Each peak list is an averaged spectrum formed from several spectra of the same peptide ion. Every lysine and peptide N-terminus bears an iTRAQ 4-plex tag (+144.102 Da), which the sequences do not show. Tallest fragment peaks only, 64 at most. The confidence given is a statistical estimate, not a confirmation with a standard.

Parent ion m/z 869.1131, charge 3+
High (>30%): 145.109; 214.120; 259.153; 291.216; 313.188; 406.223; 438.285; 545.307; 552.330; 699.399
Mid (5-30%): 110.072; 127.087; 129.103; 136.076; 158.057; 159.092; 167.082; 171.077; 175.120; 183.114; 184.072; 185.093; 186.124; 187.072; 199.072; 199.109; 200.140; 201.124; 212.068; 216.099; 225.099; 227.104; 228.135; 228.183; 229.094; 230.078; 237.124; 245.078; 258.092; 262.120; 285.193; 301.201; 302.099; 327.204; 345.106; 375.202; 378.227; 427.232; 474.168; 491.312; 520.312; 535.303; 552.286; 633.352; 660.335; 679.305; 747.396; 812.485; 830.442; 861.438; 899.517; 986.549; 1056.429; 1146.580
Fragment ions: 291.216 [y1+]; 438.285 [y2+]; 552.330 [y3+]; 699.399 [y4+]; 812.485 [y5+]; 899.517 [y6+]; 986.549 [y7+]; 259.153 [b1+]; 406.223 [b2+]; 633.352 [b4+]; 747.396 [b5+]; 861.438 [b6+]; 535.303 [y3-NH3+]; 378.227 [a2+]; 491.312 [a3+]; 375.202 [int FIN]; 145.109 [cleaved tag]
Best match: NFINNNTTNLNNTSSLFNFK (0.99)
Monoisotopic mass: 2604.3176 Da | Explained intensity: 43%

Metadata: Organism(s): Plasmodium falciparum. Peptide fragmentation: HCD.